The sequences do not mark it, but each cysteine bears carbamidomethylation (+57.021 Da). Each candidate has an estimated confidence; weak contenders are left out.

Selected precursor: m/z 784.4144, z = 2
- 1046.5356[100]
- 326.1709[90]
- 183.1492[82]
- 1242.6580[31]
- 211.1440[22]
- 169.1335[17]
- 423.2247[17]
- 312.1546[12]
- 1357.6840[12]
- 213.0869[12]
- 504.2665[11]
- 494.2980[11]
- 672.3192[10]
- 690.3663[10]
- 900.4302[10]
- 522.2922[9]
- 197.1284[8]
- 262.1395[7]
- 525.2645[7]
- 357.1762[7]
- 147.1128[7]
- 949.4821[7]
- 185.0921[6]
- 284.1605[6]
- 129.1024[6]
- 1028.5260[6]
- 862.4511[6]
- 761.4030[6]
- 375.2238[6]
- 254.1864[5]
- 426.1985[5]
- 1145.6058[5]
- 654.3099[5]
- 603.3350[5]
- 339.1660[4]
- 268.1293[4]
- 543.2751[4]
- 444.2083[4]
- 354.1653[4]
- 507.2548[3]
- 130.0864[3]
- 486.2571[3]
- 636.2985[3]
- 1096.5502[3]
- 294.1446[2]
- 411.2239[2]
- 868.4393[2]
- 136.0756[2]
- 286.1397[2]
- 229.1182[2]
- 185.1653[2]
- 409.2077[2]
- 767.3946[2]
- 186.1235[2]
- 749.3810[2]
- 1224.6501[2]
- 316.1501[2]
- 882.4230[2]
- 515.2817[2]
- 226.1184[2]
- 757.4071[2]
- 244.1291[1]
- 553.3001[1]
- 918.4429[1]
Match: PIDPVPSTASVELDK
Confidence in the match: firm
Also possible: nothing close
Mods: none | Formula: C69H114N16O25 | Mass error: +0.1 ppm | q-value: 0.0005 | Protein match: Small ribosomal subunit protein uS10m (LOC118270429, A0A2H1W2V4) | Location: 38-52 | Species: Spodoptera frugiperda | Order not shown by the fragments: P1-I2
Annotation: 147.1128 (y1), 262.1395 (y2), 375.2238 (y3), 504.2665 (y4), 603.3350 (y5), 690.3663 (y6), 761.4030 (y7), 862.4511 (y8), 949.4821 (y9), 1046.5356 (y10), 1145.6058 (y11), 1242.6580 (y12), 1357.6840 (y13), 211.1440 (b2), 326.1709 (b3), 423.2247 (b4), 522.2922 (b5), 129.1024 (y1-H2O), 130.0864 (y1-NH3), 244.1291 (y2-H2O), 486.2571 (y4-H2O), 1028.5260 (y10-H2O), 1224.6501 (y12-H2O), 183.1492 (a2), 494.2980 (a5), 169.1335 (PV-CO internal), 185.0921 (PS internal), 197.1284 (PV internal), 213.0869 (DP internal), 229.1182 (ID internal), 268.1293 (PST-H2O internal), 284.1605 (VPS internal), 286.1397 (PST internal), 312.1546 (DPV internal), 316.1501 (SVE internal), 357.1762 (PSTA internal), 409.2077 (DPVP internal), 444.2083 (PSTAS internal), 543.2751 (PSTASV internal), 553.3001 (PVPSTA internal)

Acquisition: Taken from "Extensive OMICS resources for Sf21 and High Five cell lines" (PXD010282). Organisms in this study: Spodoptera frugiperda and Trichoplusia ni. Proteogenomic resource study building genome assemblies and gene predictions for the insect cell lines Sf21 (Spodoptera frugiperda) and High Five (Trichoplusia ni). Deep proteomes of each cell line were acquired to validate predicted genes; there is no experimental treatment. Experimental condition: strain: Sf21; material: cells; extract: tryptic peptides, high pH reversed-phase prefractionated; method: MaxQuant Andromeda peak list, HCD FTMS. Protein cleavage by trypsin. Peaks come from MaxQuant's processed lists, in which most multiply charged fragments are given as 1+.